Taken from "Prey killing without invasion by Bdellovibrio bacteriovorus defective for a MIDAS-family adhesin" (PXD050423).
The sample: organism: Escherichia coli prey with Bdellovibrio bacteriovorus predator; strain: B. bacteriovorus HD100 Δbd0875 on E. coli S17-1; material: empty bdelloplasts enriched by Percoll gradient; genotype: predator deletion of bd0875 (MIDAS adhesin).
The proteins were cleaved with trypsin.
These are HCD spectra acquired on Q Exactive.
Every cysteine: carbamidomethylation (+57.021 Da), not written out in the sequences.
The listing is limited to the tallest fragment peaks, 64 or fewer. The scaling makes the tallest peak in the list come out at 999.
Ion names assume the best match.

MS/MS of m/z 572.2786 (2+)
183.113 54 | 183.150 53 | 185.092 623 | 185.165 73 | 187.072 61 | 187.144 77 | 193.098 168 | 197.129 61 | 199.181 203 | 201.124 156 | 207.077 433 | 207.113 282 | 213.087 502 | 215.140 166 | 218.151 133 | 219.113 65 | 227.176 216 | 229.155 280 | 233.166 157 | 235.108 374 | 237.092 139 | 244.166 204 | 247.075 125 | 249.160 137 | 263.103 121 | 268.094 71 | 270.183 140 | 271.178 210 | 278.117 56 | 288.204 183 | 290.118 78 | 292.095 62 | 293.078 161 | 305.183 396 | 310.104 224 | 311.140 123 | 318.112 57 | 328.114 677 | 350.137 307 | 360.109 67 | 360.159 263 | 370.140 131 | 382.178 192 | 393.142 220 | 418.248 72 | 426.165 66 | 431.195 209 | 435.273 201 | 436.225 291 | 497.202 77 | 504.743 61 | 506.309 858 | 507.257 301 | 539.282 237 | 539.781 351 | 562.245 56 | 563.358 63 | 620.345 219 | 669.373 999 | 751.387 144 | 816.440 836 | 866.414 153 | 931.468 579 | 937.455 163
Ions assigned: 288.20: y2 +IR, 435.27: y3 +F, 506.31: y4 +A, 669.37: y5 +Y, 816.44: y6 +F, 931.47: y7 +D, 213.09: b2 +DP, 328.11: b3 +D, 271.18: y2-17, 418.25: y3-17, 310.10: b3-18, 185.09: a2, 207.11: internal-YA-28, 219.11: internal-AF, 235.11: internal-YA, 263.10: internal-DF, 311.14: internal-FY, 360.16: internal-PDF, 382.18: internal-FYA, 426.17: internal-DFY, 497.20: internal-DFYA
Plausible peptides:
1. DPDFYAFIR [99%]
Mods: none | Elemental formula: C55H74N12O15 | Calculated monoisotopic mass: 1142.5397 Da | Precursor error: +2.6 ppm | Share of listed intensity explained: 52% | Backbone bonds with an ion: 6 of 8 | Precursor neutral mass: 1142.543 Da